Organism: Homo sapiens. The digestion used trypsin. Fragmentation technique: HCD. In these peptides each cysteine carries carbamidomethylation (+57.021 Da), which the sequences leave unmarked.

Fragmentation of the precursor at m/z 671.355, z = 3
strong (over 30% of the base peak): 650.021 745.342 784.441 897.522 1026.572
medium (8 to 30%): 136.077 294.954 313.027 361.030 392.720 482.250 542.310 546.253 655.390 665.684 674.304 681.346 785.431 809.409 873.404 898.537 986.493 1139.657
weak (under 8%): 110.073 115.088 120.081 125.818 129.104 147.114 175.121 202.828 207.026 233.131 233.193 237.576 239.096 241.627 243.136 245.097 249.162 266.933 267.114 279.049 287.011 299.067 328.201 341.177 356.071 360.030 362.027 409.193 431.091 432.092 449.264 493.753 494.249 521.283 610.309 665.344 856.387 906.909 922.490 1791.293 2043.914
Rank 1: RTVNALEIELQAQHSM[Oxidation]R [near certain, 99%]
Modifications: oxidation on M16 | Calculated monoisotopic mass: 2011.0269 Da | Share of listed intensity explained: 67% | Cleavages seen: 11 of 16
Fragment assignments: 175.121 y1; 409.193 y3; 546.253 y4; 674.304 y5; 745.342 y6; 873.404 y7; 986.493 y8; 493.753 y8^2; 542.310 b5; 655.390 b6; 328.201 b6^2; 784.441 b7; 392.720 b7^2; 897.522 b8; 449.264 b8^2; 1026.572 b9; 1139.657 b10; 482.250 y4-CH4SO; 610.309 y5-CH4SO; 681.346 y6-CH4SO; 809.409 y7-CH4SO; 856.387 y7-NH3; 922.490 y8-CH4SO; 650.021 prec-CH4SO^3; 665.344 prec-H2O^3; 665.684 prec-NH3^3; 243.136 internal LE; 110.073 immonium H